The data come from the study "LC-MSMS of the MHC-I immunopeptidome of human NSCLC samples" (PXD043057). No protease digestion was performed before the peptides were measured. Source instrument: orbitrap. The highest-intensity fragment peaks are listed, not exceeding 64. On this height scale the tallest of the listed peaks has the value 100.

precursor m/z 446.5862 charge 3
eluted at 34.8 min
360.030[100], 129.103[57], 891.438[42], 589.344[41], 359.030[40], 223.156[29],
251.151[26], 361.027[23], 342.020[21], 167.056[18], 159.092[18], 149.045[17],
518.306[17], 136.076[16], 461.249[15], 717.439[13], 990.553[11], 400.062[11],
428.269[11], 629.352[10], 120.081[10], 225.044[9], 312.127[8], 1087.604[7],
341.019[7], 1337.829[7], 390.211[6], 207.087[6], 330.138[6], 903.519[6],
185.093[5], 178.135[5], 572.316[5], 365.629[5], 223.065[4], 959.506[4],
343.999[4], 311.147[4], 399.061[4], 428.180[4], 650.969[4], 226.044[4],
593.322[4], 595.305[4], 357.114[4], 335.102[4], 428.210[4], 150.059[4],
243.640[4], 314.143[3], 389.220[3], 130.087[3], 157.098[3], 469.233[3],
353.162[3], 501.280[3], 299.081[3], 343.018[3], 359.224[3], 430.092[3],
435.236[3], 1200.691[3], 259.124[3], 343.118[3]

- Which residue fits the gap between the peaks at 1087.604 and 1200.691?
  Gap 113.087: leucine or isoleucine (L/I), residue mass 113.084.

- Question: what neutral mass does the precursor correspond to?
  The value is 1336.737 Da, the product of (m/z − 1.00728) and 3.

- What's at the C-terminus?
  That is lysine (K).

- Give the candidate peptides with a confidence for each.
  {"HLPSWKAGTGRK": "99%"}

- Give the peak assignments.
  518.306 -> y5+, 589.344 -> y6+, 717.439 -> y7+, 359.224 -> y7++, 903.519 -> y8+, 990.553 -> y9+, 1087.604 -> y10+, 1200.691 -> y11+, 251.151 -> b2+, 435.236 -> b4+, 129.103 -> y1-H2O+, 130.087 -> y1-NH3+, 501.280 -> y5-NH3+, 572.316 -> y6-NH3+, 223.156 -> a2+, 159.092 -> W immonium